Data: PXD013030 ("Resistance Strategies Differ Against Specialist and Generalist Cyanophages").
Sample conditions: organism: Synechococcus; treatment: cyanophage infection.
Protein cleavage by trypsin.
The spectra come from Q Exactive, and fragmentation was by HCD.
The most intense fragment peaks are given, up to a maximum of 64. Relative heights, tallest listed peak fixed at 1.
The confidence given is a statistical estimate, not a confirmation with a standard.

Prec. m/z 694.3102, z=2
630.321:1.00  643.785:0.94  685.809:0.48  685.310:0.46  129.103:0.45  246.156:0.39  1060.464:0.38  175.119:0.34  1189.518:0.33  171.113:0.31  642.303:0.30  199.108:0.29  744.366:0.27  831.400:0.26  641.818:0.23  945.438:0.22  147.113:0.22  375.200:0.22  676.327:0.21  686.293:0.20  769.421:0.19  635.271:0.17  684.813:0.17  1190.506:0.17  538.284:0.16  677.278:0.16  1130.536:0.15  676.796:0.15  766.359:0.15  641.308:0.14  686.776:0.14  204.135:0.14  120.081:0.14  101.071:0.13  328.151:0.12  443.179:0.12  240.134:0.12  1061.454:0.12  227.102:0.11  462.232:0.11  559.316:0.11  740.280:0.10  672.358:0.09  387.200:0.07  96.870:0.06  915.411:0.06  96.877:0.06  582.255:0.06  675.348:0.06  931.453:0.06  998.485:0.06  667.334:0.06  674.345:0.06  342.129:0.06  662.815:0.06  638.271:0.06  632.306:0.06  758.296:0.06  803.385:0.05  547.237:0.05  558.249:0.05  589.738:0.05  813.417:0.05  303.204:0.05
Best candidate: TPEDNSNPASEAR
ID confidence: 99%
Close rivals: -
PTMs: none | Theoretical neutral mass: 1386.6012 Da | Matched intensity: 57% | Cleavages seen: 11 of 12 | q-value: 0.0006 | Neutral mass: 1386.606 Da | Order not shown by the fragments: P8-A9
Peaks accounted for: 171.113: a(2) | 175.119: y(1) | 199.108: b(2) | 227.102: int PE | 246.156: y(2) | 328.151: b(3) | 342.129: int PED | 375.200: y(3) | 443.179: b(4) | 462.232: y(4) | 630.321: y(6) | 635.271: y(12)-NH3++ | 643.785: y(12)++ | 685.310: prec-H2O++ | 685.809: prec-H2O++ isotope | 740.280: b(7)-H2O | 744.366: y(7) | 758.296: b(7) | 831.400: y(8) | 945.438: y(9) | 1060.464: y(10) | 1189.518: y(11)